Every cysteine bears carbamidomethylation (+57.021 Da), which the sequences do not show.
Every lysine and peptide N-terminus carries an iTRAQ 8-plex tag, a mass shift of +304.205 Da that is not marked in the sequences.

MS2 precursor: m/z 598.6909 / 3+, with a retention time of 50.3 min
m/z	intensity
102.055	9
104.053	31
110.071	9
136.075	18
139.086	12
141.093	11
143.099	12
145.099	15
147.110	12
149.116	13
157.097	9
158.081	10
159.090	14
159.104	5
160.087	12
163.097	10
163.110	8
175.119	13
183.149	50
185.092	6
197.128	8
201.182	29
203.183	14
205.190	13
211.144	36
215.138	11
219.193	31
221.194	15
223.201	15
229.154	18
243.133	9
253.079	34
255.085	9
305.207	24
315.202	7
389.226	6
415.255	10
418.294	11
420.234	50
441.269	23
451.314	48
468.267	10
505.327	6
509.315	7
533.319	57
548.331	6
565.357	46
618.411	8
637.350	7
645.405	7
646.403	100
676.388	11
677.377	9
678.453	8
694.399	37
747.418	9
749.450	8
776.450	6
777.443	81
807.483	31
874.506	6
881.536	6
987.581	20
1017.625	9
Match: DILMPIIENK
Certainty: 99%
Runners-up: none
Modified residues: only the fixed ones | Molecular formula: C67[13C]14H140N18[15N]2O22S | Calculated monoisotopic mass: 1793.0582 Da | Matched intensity: 57% | Cleavages seen: 9 of 9 | Observed mass: 1793.051 Da | Order not shown by the fragments: none
Ion assignments:
- immonium E, 102.06
- immonium M, 104.05
- PI-CO internal, 183.15
- PI internal, 211.14
- IE-CO internal, 215.14
- IE internal, 243.13
- b1, 420.23
- y1, 451.31
- a2, 505.33
- y6^2+, 509.32
- b2, 533.32
- y2-NH3, 548.33
- y2, 565.36
- a3, 618.41
- b3, 646.40
- y3-H2O, 676.39
- y3-NH3, 677.38
- y3, 694.40
- a4, 749.45
- b4, 777.44
- y4, 807.48
- b5, 874.51
- b6, 987.58
- y6, 1017.63

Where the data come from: The sample was sourced from Penaeus vannamei. The sample: material: hepatopancreas; treatment: white spot syndrome virus infection; time: 12 h post infection. Digestion was done with trypsin. Acquisition instrument: Q Exactive HF.